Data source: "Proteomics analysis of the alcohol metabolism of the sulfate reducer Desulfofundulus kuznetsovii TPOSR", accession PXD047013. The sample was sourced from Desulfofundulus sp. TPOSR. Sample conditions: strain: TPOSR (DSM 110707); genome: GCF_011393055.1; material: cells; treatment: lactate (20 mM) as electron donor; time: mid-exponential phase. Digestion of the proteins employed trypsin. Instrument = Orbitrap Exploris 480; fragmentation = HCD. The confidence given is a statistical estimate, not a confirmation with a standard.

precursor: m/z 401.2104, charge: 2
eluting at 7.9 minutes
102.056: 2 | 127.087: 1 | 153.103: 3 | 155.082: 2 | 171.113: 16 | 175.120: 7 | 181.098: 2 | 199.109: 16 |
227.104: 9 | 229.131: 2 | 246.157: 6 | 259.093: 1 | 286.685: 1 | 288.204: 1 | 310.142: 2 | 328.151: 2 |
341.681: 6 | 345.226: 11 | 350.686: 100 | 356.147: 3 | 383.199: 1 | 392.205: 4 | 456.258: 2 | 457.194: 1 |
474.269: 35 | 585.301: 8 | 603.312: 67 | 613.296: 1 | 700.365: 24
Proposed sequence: TPEEVAR
Certainty: 0.99
Monoisotopic mass: 800.4028 Da
Precursor error: +4.3 ppm
Share of listed intensity explained: 97%
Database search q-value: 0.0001
Precursor neutral mass: 800.406 Da
Residues the ladder does not order: none
Assigned peaks:
102.056: 2 <Imm-E> | 127.087: 1 <unknown> | 153.103: 3 <unknown> | 155.082: 2 <unknown> | 171.113: 16 <a2> | 175.120: 7 <y1> | 181.098: 2 <b2-H2O> | 199.109: 16 <b2> |
227.104: 9 <PE internal> | 229.131: 2 <y2-NH3> | 246.157: 6 <y2> | 259.093: 1 <EE internal> | 286.685: 1 <unknown> | 288.204: 1 <unknown> | 310.142: 2 <b3-H2O> | 328.151: 2 <b3> |
341.681: 6 <y6-H2O++> | 345.226: 11 <y3> | 350.686: 100 <y6++> | 356.147: 3 <PEE internal> | 383.199: 1 <unknown> | 392.205: 4 <precursor-H2O++> | 456.258: 2 <y4-H2O> | 457.194: 1 <b4> |
474.269: 35 <y4> | 585.301: 8 <y5-H2O> | 603.312: 67 <y5> | 613.296: 1 <unknown> | 700.365: 24 <y6>